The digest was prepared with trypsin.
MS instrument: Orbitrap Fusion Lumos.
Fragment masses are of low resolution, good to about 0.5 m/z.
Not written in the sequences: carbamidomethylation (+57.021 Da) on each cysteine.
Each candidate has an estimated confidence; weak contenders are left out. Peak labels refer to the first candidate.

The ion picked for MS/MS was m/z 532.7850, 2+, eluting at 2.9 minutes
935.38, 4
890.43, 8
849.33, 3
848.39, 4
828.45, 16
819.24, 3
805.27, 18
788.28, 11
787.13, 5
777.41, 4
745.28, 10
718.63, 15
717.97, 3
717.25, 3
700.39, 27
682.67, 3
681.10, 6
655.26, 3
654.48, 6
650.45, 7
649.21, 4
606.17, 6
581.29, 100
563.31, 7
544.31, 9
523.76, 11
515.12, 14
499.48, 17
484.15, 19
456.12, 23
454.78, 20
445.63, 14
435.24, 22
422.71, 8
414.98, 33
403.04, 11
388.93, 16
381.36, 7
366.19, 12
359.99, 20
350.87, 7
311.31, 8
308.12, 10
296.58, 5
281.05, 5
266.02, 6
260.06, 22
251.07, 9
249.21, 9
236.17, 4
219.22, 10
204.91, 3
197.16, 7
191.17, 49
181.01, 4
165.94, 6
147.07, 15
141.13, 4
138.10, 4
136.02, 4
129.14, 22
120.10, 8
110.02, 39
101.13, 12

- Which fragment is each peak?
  {"110.02": "immonium H", "120.10": "immonium F", "129.14": "y1-H2O", "147.07": "y1", "191.17": "a2", "219.22": "b2", "260.06": "y2", "414.98": "y7-H2O++", "484.15": "y4 or b4", "523.76": "precursor-H2O++", "581.29": "y5", "700.39": "y6-H2O", "777.41": "a7", "788.28": "b7-NH3", "805.27": "b7", "828.45": "y7-H2O", "890.43": "a8"}

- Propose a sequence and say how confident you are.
  - AFQHPSHLK, 0.99

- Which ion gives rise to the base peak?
  The peak at m/z 581.29 is the ion y5, which here means the last 5 residues (PSHLK), charge 1+.

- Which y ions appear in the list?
  y1, y2 and y5.

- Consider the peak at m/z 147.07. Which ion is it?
  m/z 147.07 is assigned as y1, that is, the last residue (K), charge 1+.